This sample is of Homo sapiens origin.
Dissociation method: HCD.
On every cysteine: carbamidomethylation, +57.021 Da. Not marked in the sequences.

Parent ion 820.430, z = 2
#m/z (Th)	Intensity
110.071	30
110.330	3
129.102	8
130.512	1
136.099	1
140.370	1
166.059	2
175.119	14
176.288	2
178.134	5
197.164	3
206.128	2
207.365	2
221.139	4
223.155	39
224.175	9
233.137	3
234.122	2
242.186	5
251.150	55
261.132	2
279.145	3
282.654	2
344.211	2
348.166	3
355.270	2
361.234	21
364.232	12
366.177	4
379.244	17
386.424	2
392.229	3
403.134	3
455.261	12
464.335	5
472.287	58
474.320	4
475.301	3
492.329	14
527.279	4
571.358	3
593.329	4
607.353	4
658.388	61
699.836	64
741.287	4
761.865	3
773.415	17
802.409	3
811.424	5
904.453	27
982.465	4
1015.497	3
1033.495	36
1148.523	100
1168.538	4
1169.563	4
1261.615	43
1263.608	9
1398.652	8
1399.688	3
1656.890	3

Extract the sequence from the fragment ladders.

The precursor, m/z 820.430 with charge state 2+, has neutral mass 1638.845 Da.

y ladder (C-terminus first), start = water + proton (19.018):
y1 175.119: +156.101 = R
y? 472.287: +297.168 = unidentified residues
y? 571.358: +99.071 = V
y? 658.388: +87.030 = S
y? 773.415: +115.027 = D
y? 904.453: +131.038 = M
y? 1033.495: +129.042 = E
y? 1148.523: +115.028 = D
y? 1261.615: +113.092 = L/I
Final y -> MH+: 378.24 = unidentified residues

b-ion ladder, read starting at the N-terminus, from a single proton (1.007):
b2 242.186: +241.179 = a gap (could be K + L/I, in either order)
b3 379.244: +137.058 = H
b4 492.329: +113.085 = L/I
b5 607.353: +115.024 = D
b? 982.465: +375.112 = unidentified residues

Reading, N- to C-terminus: {241.179}HLDEMDSV{297.168}R (unresolved stretches are given as masses). Mass does not tell L from I, so L stands for either.

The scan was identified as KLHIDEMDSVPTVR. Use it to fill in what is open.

KL weighs 241.179, for the gap of 241.179.
PTV weighs 297.169, for the gap of 297.168.
The whole peptide comes to 1638.840 Da, against 1638.845 measured.

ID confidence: 99%
Labelled peaks: 110.07 imm. H, 175.12 y1+, 223.16 internal LH-CO, 224.18 b2-H2O+, 242.19 b2+, 251.15 internal LH, 361.23 b3-H2O+, 364.23 internal LHI, 366.18 internal HID, 379.24 b3+, 455.26 y4-NH3+, 464.34 a4+, 472.29 y4+, 474.32 b4-H2O+, 475.30 b4-NH3+, 492.33 b4+, 571.36 y5+, 607.35 b5+, 658.39 y6+, 699.84 y12++, 773.42 y7+, 811.42 precursor-H2O++, 904.45 y8+, 982.47 b8+, 1033.50 y9+, 1148.52 y10+, 1261.62 y11+